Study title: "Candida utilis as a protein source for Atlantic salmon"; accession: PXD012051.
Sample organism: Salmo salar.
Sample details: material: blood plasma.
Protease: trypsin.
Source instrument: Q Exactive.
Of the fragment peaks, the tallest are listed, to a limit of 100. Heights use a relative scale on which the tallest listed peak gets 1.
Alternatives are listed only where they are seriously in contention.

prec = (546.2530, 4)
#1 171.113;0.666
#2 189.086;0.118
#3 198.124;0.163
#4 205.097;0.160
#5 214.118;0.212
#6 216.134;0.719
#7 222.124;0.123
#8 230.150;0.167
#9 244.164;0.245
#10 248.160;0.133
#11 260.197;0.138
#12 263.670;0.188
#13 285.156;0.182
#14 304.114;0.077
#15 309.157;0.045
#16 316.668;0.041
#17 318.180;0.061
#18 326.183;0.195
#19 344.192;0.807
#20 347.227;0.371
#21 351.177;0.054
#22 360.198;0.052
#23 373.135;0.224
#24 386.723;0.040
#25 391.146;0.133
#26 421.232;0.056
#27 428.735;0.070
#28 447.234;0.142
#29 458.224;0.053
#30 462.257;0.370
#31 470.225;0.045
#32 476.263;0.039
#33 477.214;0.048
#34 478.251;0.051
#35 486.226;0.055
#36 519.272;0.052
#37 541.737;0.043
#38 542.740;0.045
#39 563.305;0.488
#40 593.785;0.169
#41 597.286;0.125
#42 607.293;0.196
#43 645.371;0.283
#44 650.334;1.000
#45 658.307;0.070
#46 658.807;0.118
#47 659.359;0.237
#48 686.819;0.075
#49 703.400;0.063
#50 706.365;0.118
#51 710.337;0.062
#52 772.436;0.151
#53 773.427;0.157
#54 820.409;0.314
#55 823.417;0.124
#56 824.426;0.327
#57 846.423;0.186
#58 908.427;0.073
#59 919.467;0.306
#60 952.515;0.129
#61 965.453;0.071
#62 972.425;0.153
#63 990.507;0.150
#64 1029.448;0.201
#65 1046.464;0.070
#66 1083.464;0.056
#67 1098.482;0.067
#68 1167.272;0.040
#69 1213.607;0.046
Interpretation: SKQPIM(ox)SHFGGEGC(cam)STDSIK
Assignment confidence: 0.99
Modified residues: oxidation on M6 and carbamidomethylation on C14
Precursor mass error: -0.1 ppm
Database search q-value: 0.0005
Protein: LOW QUALITY PROTEIN: complement factor I (cfi, A0ABM3EF61)
Protein's organism: Salmo salar
Measured neutral mass: 2180.983 Da
Fragment annotation: 198.124 -> b2-H2O+, 216.134 -> b2+, 260.197 -> y2+, 304.114 -> int. STD, 309.157 -> b8+++, 316.668 -> y6-H2O++, 326.183 -> b3-H2O+, 344.192 -> b3+, 347.227 -> y3+, 391.146 -> int. STDS, 462.257 -> y4+, 563.305 -> y5+, 593.785 -> b11++, 650.334 -> y6+, 658.307 -> b12++, 686.819 -> b13++, 908.427 -> b8-NH3+